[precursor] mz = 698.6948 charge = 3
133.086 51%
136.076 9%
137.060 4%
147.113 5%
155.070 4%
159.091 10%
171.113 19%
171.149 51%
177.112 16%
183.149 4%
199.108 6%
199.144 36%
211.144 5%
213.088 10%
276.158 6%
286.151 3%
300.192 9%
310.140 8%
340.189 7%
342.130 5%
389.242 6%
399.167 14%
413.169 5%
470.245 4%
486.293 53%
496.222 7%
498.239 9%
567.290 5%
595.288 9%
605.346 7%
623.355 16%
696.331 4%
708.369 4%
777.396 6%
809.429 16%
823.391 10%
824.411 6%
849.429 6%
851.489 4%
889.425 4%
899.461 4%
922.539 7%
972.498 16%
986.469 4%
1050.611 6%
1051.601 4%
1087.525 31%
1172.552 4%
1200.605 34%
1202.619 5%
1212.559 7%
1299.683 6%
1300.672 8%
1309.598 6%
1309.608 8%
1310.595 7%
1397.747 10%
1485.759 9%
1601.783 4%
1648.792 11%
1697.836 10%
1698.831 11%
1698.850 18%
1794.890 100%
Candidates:
#1 VVTPPDWVIDYWHPLEK - almost certain, 99%
Modifications: none; Calculated monoisotopic mass: 2093.0622 Da; Precursor mass error: +0.2 ppm; Intensity explained: 73%; Bond coverage: 14 of 16; Neutral mass: 2093.063 Da
Fragment matches:
133.086 51% <?>
136.076 9% <imm. Y>
137.060 4% <?>
147.113 5% <y1>
155.070 4% <?>
159.091 10% <imm. W>
171.113 19% <internal-TP-CO>
171.149 51% <a2>
177.112 16% <?>
183.149 4% <internal-PL-CO>
199.108 6% <internal-TP>
199.144 36% <b2>
211.144 5% <internal-PL>
213.088 10% <internal-PD>
276.158 6% <y2>
286.151 3% <?>
300.192 9% <b3>
310.140 8% <internal-PPD>
340.189 7% <internal-PLE>
342.130 5% <?>
389.242 6% <y3>
399.167 14% <internal-PDW>
413.169 5% <?>
470.245 4% <?>
486.293 53% <y4>
496.222 7% <internal-PPDW>
498.239 9% <internal-PDWV>
567.290 5% <?>
595.288 9% <internal-PPDWV>
605.346 7% <y5-H2O>
623.355 16% <y5>
696.331 4% <?>
708.369 4% <internal-PPDWVI>
777.396 6% <b7-H2O>
809.429 16% <y6>
823.391 10% <?>
824.411 6% <?>
849.429 6% <y13²⁺>
851.489 4% <?>
889.425 4% <y14-NH3²⁺>
899.461 4% <?>
922.539 7% <?>
972.498 16% <y7>
986.469 4% <?>
1050.611 6% <?>
1051.601 4% <?>
1087.525 31% <y8>
1172.552 4% <?>
1200.605 34% <y9>
1202.619 5% <?>
1212.559 7% <?>
1299.683 6% <y10>
1300.672 8% <?>
1309.598 6% <?>
1309.608 8% <?>
1310.595 7% <?>
1397.747 10% <?>
1485.759 9% <y11>
1601.783 4% <?>
1648.792 11% <?>
1697.836 10% <y13>
1698.831 11% <y13+i>
1698.850 18% <y13+i>
1794.890 100% <y14>

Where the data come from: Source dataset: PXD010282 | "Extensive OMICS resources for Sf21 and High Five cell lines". Species listed for the study: Spodoptera frugiperda and Trichoplusia ni. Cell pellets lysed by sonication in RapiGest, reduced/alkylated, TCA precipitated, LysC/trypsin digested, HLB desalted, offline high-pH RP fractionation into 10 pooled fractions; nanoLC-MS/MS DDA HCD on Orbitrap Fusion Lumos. The sample: strain: High Five; material: cells; extract: tryptic peptides, high pH reversed-phase prefractionated; method: MaxQuant Andromeda peak list, HCD FTMS. The peptides result from digestion with trypsin. The peak lists were processed by MaxQuant, which moves fragments of known charge to their 1+ m/z.